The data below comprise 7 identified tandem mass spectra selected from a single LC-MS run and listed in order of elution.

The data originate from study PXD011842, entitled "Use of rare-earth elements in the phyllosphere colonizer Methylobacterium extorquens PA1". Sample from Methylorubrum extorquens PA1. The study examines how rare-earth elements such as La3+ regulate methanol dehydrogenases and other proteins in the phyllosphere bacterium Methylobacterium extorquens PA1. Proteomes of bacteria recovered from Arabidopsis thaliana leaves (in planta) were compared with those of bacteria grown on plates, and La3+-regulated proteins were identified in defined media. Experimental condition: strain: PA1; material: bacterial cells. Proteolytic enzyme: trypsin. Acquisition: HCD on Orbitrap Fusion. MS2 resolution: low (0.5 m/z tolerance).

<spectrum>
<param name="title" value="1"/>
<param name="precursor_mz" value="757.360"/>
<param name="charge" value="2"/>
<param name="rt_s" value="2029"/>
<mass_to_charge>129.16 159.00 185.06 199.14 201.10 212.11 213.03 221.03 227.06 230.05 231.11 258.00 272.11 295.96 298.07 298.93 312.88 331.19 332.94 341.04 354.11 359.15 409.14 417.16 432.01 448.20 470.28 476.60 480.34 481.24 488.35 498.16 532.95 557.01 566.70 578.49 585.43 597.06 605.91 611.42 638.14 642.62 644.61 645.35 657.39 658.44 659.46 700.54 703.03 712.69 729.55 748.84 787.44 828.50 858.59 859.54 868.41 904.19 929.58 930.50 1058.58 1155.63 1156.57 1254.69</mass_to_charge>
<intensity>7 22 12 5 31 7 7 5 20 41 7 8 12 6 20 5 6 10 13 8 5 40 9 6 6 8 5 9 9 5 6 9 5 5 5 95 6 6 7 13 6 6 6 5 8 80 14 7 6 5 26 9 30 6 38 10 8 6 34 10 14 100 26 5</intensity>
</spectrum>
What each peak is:
y11	1155.63
y11^2	578.49
y6	658.44
b3	230.05
b4	359.15
y8	858.59
y9	929.58
y7	787.44
y11+i	1156.57
b2	159.00
y6+i	659.46
y10	1058.58
y3	332.94
a4	331.19
y9+i	930.50
y8+i	859.54
b4-H2O	341.04
y4	448.20
b3-H2O	212.11
a9	828.50
b6	585.43
Sequences that fit:
1. TGAEPEAAEPIDSAR | almost certain
Mods: none

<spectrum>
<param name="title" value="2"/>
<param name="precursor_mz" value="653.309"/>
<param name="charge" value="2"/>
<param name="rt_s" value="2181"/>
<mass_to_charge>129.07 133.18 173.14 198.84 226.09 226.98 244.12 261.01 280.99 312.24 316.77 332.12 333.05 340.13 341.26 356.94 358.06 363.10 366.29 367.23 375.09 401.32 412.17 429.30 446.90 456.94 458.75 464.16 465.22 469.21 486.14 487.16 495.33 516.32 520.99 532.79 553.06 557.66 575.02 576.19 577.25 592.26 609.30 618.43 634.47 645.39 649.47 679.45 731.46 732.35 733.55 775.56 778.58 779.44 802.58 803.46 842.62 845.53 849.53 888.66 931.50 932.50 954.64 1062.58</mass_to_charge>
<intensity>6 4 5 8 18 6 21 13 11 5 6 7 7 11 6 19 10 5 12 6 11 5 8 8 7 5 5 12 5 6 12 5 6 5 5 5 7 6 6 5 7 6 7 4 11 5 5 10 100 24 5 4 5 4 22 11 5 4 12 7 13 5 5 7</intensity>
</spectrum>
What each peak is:
y7	731.46
y7+i	732.35
y8	802.58
b2	244.12
b2-H2O	226.09
y9	931.50
b4-H2O	486.14
y7^2	366.29
y4	464.16
y8+i	803.46
b3	375.09
y6	634.47
y10	1062.58
y5	577.25
y3	363.10
y4+i	465.22
y9+i	932.50
Sequences that fit:
1. ENMEAPGITSTR | almost certain
Mods: none

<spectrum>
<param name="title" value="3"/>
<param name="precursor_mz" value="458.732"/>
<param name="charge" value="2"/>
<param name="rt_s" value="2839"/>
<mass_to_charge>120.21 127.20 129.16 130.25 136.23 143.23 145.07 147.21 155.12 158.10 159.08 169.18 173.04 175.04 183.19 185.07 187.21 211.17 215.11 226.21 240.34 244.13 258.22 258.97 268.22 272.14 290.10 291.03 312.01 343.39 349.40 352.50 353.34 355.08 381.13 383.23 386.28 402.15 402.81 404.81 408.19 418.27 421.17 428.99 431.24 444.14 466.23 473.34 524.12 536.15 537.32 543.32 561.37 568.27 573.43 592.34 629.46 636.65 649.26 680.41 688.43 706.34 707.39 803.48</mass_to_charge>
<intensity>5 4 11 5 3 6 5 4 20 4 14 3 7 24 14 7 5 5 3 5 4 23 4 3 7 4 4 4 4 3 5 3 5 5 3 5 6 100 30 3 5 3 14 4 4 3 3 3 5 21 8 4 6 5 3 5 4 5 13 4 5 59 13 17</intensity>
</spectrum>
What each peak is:
y7^2	402.15
y6	706.34
y1	175.04
y4	536.15
y7	803.48
a2	183.19
y3	421.17
y6+i	707.39
y5	649.26
y4+i	537.32
b3	268.22
b2	211.17
y1-NH3	158.10
y2	290.10
y2-H2O	272.14
Sequences that fit:
1. LPGIDMDR | almost certain
Mods: none

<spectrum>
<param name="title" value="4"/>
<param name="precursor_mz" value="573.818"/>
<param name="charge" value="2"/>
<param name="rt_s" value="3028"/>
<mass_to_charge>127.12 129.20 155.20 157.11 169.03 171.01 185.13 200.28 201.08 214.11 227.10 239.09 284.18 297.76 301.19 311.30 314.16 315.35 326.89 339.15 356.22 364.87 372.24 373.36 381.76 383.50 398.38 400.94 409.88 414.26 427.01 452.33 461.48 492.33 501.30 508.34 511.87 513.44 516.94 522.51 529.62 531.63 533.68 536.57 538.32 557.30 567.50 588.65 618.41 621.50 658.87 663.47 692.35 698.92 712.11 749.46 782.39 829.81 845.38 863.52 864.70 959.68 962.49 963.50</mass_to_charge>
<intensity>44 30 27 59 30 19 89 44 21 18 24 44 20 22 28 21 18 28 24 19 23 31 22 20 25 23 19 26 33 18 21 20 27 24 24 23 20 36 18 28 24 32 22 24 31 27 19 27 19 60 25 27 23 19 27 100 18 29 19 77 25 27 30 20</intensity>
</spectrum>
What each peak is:
y7	749.46
b2	185.13
y8	863.52
y5	621.50
a2	157.11
y9	962.49
y8+i	864.70
y4	492.33
y6	692.35
y5^2	311.30
y9+i	963.50
b3	284.18
b4	398.38
Sequences that fit:
1. LAVNGAEFVAR | almost certain
Mods: none

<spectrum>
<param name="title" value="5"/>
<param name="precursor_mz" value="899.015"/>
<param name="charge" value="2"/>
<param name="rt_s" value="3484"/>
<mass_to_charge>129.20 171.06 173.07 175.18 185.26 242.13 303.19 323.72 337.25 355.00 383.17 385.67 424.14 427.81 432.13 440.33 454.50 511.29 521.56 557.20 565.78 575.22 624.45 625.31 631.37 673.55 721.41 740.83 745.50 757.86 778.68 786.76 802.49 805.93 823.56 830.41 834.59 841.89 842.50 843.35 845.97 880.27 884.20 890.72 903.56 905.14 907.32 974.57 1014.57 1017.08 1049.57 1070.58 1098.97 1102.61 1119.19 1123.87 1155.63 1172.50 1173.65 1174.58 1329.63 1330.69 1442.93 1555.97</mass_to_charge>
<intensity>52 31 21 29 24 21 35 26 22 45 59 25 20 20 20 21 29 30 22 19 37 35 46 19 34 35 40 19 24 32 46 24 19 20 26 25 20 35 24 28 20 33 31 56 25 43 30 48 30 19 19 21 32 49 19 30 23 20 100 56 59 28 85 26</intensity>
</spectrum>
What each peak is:
y11	1173.65
y14	1442.93
y13	1329.63
y11+i	1174.58
y10	1102.61
y9	974.57
b6	624.45
y15^2	778.68
y2	303.19
y6	673.55
y1	175.18
y13+i	1330.69
b8	823.56
y15	1555.97
y8	903.56
y16^2	842.50
y11-H2O	1155.63
b3-H2O	337.25
b2	242.13
a4	440.33
y3	432.13
y7	802.49
b6+i	625.31
Sequences that fit:
1. IKLLGVAQATEAGIEQR | almost certain
Mods: none

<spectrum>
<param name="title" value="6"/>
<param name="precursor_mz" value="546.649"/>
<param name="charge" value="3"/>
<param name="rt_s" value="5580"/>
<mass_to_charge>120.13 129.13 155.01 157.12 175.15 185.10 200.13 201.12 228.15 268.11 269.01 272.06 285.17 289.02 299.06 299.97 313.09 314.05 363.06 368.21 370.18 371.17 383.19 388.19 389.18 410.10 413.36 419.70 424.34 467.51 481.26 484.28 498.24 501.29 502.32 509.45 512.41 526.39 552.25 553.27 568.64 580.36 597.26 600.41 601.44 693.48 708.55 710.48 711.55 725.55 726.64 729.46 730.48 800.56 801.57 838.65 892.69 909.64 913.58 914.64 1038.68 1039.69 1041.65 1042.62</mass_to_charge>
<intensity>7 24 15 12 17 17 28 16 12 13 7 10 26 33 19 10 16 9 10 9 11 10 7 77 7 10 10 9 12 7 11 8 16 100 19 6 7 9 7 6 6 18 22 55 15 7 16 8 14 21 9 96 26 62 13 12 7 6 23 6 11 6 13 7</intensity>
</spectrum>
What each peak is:
y4	501.29
y6	729.46
y3	388.19
y7	800.56
y5	600.41
y2	289.02
b3	200.13
y6+i	730.48
a4	285.17
b2	129.13
y8	913.58
b7	597.26
b8	725.55
y4+i	502.32
b7-NH3	580.36
y1	175.15
b6	498.24
b4	313.09
y5+i	601.44
y9	1041.65
y7+i	801.57
y1-H2O or b4^2	157.12
b6-NH3	481.26
b11	1038.68
b8+i	726.64
b9^2	419.70
y4-NH3	484.28
y9-H2O^2	512.41
y9+i	1042.62
y3+i	389.18
y8+i	914.64
b10	909.64
b11+i	1039.69
Sequences that fit:
1. GAALNAVQIAEVLVNR | almost certain
Mods: none

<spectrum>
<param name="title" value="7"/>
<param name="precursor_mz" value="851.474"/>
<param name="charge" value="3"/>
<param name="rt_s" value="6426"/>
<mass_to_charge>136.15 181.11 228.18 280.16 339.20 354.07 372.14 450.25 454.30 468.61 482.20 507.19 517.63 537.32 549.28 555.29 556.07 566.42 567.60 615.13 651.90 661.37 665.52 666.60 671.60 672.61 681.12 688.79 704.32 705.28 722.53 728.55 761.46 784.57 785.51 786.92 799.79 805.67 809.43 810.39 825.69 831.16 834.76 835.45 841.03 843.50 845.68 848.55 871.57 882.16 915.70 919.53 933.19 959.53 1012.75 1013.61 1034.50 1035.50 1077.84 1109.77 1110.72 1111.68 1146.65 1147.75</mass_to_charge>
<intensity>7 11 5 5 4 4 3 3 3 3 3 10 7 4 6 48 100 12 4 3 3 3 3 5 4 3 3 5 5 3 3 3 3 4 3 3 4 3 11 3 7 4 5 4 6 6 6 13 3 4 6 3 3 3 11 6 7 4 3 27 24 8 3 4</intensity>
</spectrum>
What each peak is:
y10^2	555.29
y10	1109.77
b6	566.42
y9 or b21^2	1012.75
y9^2	507.19
immonium Y	136.15
y8	915.70
b2	228.18
y7	784.57
b6+i	567.60
y6	671.60
b12	1146.65
b7	665.52
Sequences that fit:
1. LNPAAVVGFGGYPTVPPMLAAQLLR | highly likely
Mods: none